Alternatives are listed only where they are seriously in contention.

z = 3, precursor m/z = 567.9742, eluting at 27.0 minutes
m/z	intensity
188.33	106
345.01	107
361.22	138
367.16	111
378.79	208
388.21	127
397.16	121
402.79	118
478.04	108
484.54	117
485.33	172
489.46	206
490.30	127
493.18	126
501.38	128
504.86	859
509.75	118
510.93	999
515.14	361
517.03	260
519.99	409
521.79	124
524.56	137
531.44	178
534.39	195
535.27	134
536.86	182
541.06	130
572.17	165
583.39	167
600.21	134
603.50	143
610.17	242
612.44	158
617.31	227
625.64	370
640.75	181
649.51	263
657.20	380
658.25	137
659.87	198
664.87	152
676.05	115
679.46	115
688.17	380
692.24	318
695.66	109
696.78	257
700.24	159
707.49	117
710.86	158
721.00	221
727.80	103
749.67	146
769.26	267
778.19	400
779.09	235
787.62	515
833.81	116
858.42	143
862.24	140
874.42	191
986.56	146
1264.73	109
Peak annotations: 986.56 (y8), 696.78 (y12++), 510.93 (y13+++), 367.16 (b4), 617.31 (b6), 657.20 (b12++), 721.00 (b13++), 778.19 (b14++)
Sequences that fit:
- TAHGHLVPDRIDKDK [98%]
Calculated mass: 1700.8958 Da; Precursor mass error: +2.9 ppm; Matched intensity: 20%; Bond coverage: 8 of 14; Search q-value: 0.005; Source protein: Ryanodine receptor 2 (Ryr2, E9Q401); Organism: Mus musculus; Order taken from the database: T1-A2, H5-L6, P8-D12

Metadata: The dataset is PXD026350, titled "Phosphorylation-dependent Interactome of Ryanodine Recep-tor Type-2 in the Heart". Source organism: Mus musculus. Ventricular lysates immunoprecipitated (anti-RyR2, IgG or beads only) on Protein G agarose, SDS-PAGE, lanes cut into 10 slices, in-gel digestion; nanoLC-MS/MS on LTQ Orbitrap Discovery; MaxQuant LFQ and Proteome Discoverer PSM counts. Sample details: material: heart ventricle lysate. Digestion: trypsin. The spectra come from LTQ Orbitrap Discovery, and fragmentation was by CID. The fragment scans are low resolution (about ±0.5 m/z).